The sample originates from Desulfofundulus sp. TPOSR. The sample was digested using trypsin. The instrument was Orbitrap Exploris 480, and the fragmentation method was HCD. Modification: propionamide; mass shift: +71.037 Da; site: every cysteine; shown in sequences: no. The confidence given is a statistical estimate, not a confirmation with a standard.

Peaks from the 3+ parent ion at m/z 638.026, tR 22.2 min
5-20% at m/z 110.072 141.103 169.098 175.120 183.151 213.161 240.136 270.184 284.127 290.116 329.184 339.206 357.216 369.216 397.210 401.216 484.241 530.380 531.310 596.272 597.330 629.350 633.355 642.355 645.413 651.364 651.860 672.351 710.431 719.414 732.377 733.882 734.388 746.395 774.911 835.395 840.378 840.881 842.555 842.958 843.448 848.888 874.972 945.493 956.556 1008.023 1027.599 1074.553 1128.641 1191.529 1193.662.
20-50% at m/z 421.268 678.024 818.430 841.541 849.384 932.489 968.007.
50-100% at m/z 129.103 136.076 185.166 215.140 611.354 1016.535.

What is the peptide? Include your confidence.
KVTVQYPEEKVPLPER
Reliability: secure

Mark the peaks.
[(175.12, "y1"), (401.22, "y3"), (611.35, "y5"), (710.43, "y6"), (1193.66, "y10"), (597.33, "y10^2+"), (842.96, "y14^2+"), (719.41, "b6"), (1074.55, "b9"), (651.36, "b11^2+"), (733.88, "y12-H2O^2+"), (734.39, "y12-NH3^2+"), (642.36, "b11-H2O^2+"), (329.18, "internal-TVQ"), (339.21, "internal-EKV-H2O"), (357.22, "internal-EKV"), (484.24, "internal-PEEK"), (136.08, "immonium Y"), (651.86, "b11^2+ M+1")]

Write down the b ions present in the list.
b6, b9 and b11.

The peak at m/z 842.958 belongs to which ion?
The peak at m/z 842.958 is the ion y14^2+, which here means the last 14 residues (TVQYPEEKVPLPER), charge 2+.

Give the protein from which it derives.
NADH-quinone oxidoreductase subunit I (SAMN02745219_02984, A0A1M6KW33, Desulfofundulus thermosubterraneus), residues 21 to 36.

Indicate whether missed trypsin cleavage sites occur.
The missed-cleavage count is 2, with no cut after K1 and K10.